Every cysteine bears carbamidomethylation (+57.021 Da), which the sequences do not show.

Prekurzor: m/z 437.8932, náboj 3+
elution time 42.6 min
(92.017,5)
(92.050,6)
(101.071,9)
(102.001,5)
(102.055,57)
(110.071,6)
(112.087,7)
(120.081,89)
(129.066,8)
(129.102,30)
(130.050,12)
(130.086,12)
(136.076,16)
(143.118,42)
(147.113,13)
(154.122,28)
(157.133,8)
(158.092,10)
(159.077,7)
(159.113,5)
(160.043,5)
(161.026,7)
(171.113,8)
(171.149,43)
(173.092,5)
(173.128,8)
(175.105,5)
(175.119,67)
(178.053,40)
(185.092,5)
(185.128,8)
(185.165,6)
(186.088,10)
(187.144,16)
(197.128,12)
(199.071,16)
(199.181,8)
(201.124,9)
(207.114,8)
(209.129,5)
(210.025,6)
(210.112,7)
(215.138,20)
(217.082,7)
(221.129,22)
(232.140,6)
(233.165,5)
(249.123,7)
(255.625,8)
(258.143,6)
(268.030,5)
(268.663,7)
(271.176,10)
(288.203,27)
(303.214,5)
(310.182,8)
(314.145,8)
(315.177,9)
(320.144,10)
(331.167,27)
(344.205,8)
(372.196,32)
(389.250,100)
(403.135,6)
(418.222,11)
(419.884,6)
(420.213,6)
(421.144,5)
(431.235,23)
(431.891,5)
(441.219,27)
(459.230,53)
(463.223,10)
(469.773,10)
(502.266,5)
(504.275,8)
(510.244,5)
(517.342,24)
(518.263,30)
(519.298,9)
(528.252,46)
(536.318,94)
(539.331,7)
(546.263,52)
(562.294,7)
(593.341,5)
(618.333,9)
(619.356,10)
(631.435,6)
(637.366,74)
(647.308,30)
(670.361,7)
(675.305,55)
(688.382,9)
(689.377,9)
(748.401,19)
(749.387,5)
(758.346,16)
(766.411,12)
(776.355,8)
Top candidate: RGTGSSQ[Deamidated]TFTIR, high, 99%
Modifications: deamidation on Q7
Chemical formula: C54H90N18O20
Intensity explained: 59%
Bonds covered: 9 of 11
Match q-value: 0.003
Precursor neutral mass: 1310.658 Da
Residues the ladder does not order: R1-T3
Ion assignments:
- y1, 175.119
- y2, 288.203
- y3, 389.250
- y4, 536.318
- y4(2+), 268.663
- y5, 637.366
- y6, 766.411
- b3, 315.177
- b3(2+), 158.092
- b4, 372.196
- b5, 459.230
- b6, 546.263
- b7, 675.305
- b8, 776.355
- y2-NH3, 271.176
- y5-H2O, 619.356
- y5-H2O(2+), 310.182
- y6-H2O, 748.401
- y6-NH3, 749.387
- y7-H2O(2+), 418.222
- b5-H2O, 441.219
- b6-H2O, 528.252
- b8-H2O, 758.346
- a4, 344.205
- a5, 431.235
- a7, 647.308
- precursor-H2O(3+), 431.891
- GT internal, 159.077
- TI-CO internal, 187.144
- TI-H2O internal, 197.128
- SQ[Deamidated]-H2O internal, 199.071
- TI internal, 215.138
- SQ[Deamidated] internal, 217.082
- TF-CO internal, 221.129
- TF internal, 249.123
- R-NH3 immonium, 112.087
- F immonium, 120.081

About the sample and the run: Digested with trypsin. Instrument used: Q Exactive. Fragmentation used: HCD.